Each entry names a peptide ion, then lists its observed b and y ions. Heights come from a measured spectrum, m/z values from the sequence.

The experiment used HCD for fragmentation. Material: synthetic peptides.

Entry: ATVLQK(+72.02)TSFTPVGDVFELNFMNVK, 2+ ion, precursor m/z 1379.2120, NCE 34
(173.092 21)[b2]  (246.181 27)[y2]  (272.160 52)[b3]  (360.224 46)[y3]  (385.245 51)[b4]  (491.265 36)[y4]
(513.303 46)[b5]  (638.333 55)[y5]  (713.419 60)[b6]  (752.376 78)[y6]  (814.467 25)[b7]  (865.460 63)[y7]
(994.503 30)[y8]  (1141.571 34)[y9]  (1240.639 24)[y10]  (1412.688 35)[y12]  (1608.809 100)[y14]  (1709.857 53)[y15]

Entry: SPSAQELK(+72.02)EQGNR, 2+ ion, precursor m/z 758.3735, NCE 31
(175.119 100)[y1]  (185.092 19)[b2]  (272.124 17)[b3]  (289.162 5)[y2]  (343.161 11)[b4]  (346.183 12)[y3]
(471.220 10)[b5]  (474.242 17)[y4]  (587.297 1)[y9++]  (600.262 8)[b6]  (603.284 22)[y5]  (614.296 1)[b11++]
(622.815 1)[y10++]  (666.331 1)[y11++]  (671.318 1)[b12++]  (713.346 4)[b7]  (714.857 5)[y12++]  (803.401 26)[y6]
(913.463 2)[b8]  (916.485 20)[y7]  (1045.527 22)[y8]  (1170.564 1)[b10]  (1173.586 20)[y9]  (1227.585 1)[b11]
(1244.623 9)[y10]  (1331.655 16)[y11]

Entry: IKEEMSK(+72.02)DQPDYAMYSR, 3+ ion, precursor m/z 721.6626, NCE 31
(175.119 46)[y1]  (242.186 8)[b2]  (262.151 53)[y2]  (278.631 5)[y4++]  (371.229 76)[b3]  (425.214 27)[y3]
(459.734 5)[b7++]  (500.271 13)[b4]  (501.721 52)[y8++]  (556.255 77)[y4]  (581.276 6)[b9++]  (627.292 62)[y5]
(631.312 18)[b5]  (718.344 15)[b6]  (768.848 9)[b12++]  (790.355 73)[y6]  (905.382 44)[y7]  (918.460 14)[b7]
(951.418 3)[b15++]  (1002.435 100)[y8]  (1033.487 37)[b8]  (1161.546 25)[b9]  (1245.521 14)[y10]  (1373.625 12)[b11]

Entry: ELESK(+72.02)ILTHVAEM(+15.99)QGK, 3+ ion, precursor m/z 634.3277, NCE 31
(147.113 61)[y1]  (204.134 35)[y2]  (240.118 8)[y4++]  (243.134 60)[b2]  (330.166 14)[b5++]  (332.193 10)[y3]
(389.692 1)[y7++]  (443.250 2)[b7++]  (458.221 71)[y8++]  (479.228 19)[y4]  (508.745 53)[y9++]  (565.287 78)[y10++]
(608.271 13)[y5]  (621.829 82)[y11++]  (679.308 77)[y6]  (721.887 24)[y12++]  (765.403 100)[y13++]  (778.376 43)[y7]
(829.925 78)[y14++]  (886.467 2)[y15++]  (915.435 24)[y8]  (1016.483 28)[y9]  (1129.567 20)[y10]  (1242.651 12)[y11]

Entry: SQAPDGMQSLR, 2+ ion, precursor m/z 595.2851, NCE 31
(175.119 14)[y1]  (216.098 100)[b2]  (287.135 30)[b3]  (288.203 2)[y2]  (346.181 1)[y6++]  (375.235 5)[y3]
(384.188 1)[b4]  (403.695 1)[y7++]  (452.221 41)[y8++]  (487.740 12)[y9++]  (503.294 6)[y4]  (556.236 1)[b6]
(634.334 3)[y5]  (687.277 1)[b7]  (691.356 34)[y6]  (806.383 13)[y7]  (815.335 1)[b8]  (903.435 78)[y8]
(974.472 35)[y9]  (1015.451 1)[b10]  (1102.531 1)[y10]